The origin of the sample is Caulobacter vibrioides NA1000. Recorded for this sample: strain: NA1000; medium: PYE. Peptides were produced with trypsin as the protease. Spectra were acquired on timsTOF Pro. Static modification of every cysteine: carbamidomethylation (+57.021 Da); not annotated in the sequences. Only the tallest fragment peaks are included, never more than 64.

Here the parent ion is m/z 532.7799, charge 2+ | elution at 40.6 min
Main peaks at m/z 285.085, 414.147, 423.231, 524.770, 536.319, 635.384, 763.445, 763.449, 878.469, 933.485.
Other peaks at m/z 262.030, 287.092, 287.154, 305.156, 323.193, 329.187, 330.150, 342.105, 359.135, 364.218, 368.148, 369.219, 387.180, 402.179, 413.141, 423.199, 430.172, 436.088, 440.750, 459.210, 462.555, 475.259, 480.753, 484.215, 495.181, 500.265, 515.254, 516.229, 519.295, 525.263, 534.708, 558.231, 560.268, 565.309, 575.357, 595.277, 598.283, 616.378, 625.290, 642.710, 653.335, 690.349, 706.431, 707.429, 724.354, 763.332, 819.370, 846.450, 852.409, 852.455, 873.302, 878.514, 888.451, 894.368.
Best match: WDGAVLTFR (confident, 99%)
Chemical formula: C50H73N13O13; Calculated monoisotopic mass: 1063.5451 Da; From protein: Acetyltransferase (CCNA_00120, A0A0H3C608); Residues: 162-170; Order not fixed by the main ion series: T7-R9
Interpreted peaks: 423.23 y3, 536.32 y4, 635.38 y5, 706.43 y6, 763.45 y7, 878.47 y8, 359.14 b3, 430.17 b4, 305.16 y2-17, 519.30 y4-17, 402.18 a4